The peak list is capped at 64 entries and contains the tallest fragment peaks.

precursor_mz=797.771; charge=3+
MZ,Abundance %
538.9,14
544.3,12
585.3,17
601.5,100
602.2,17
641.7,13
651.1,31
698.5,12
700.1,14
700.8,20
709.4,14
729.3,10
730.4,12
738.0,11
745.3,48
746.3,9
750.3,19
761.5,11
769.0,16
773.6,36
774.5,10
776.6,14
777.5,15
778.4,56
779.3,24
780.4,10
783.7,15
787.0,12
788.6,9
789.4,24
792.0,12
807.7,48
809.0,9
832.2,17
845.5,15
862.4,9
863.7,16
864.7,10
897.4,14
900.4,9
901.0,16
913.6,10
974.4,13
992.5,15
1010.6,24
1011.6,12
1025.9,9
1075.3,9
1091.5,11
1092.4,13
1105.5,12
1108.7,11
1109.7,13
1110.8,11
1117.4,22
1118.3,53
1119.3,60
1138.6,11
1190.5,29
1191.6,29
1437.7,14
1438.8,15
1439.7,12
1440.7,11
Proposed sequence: [TMT6plex]-NTFHK[TMT6plex]DVVVDLVC[Nethylmaleimide]YR, probability 99%
Formula: C103[13C]8H173N25[15N]2O29S | Monoisotopic mass: 2390.2822 Da | Intensity explained: 33% | Bonds covered: 8 of 14 | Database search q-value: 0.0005 | Protein: 2-oxoglutarate dehydrogenase complex component E1 (Ogdh, Q60597) | Position in protein: 495-509 | Taxon: Mus musculus | Measured neutral mass: 2390.291 Da | Stretches of unproven order: N1-F3, K5-D6, L11-V12, C13-R15
Fragment assignments:
- b6++, 601.5
- b7++, 651.1
- b4, 729.3
- b9++, 750.3
- y5, 778.4
- y5 M+1, 779.3
- parent-H2O+++, 792.0
- b10++, 807.7
- y11++, 832.2
- y12++, 900.4
- b12++, 913.6
- y13++ or y7-H2O, 974.4
- y7, 992.5
- y8, 1091.5
- y9, 1190.5

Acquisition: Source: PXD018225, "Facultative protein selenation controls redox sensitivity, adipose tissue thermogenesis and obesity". Sample origin: Mus musculus. For digestion, trypsin was used. Fragmentation: CID; instrument: LTQ Orbitrap Velos. Fragment m/z values are accurate only to about 0.5.